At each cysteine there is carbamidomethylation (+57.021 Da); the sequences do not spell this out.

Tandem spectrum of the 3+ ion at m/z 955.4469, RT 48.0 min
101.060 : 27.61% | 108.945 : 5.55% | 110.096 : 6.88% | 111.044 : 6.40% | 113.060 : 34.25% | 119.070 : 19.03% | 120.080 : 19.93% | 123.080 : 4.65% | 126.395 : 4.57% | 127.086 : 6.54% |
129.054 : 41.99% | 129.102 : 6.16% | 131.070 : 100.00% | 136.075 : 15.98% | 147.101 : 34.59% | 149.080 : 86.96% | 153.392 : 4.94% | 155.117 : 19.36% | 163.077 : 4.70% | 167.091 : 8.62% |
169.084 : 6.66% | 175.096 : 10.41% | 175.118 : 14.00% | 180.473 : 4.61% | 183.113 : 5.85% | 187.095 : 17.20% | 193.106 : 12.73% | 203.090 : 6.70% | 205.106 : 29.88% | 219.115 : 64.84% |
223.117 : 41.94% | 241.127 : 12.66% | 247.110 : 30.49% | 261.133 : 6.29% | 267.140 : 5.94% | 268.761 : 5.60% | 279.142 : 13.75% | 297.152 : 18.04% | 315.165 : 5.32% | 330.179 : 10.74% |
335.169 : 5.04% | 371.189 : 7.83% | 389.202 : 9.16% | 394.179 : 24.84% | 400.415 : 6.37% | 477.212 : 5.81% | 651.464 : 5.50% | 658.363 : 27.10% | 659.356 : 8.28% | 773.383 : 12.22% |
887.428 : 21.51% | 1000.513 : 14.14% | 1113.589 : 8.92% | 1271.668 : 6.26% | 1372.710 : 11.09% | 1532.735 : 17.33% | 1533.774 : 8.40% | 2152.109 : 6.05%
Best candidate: M(ox)VFTSSADGGSYICTGTLLNN(deam)GNSPKR
Reliability: fairly high
PTMs: oxidation on M1 and deamidation on N21
Calculated mass: 2863.3117 Da
Precursor error: +2.5 ppm
Ions assigned: 219.115 -> a2, 247.110 -> b2, 658.363 -> y6, 394.179 -> b3, 887.428 -> y8, 120.080 -> immonium F, 1532.735 -> y14, 136.075 -> immonium Y, 1000.513 -> y9, 175.118 -> y1, 773.383 -> y7, 1372.710 -> y13, 330.179 -> b3-CH4SO, 1113.589 -> y10, 1271.668 -> y12, 183.113 -> b2-CH4SO, 477.212 -> b4-H2O

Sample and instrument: Digestion was done with trypsin. Fragmentation by HCD; spectra measured on Q Exactive.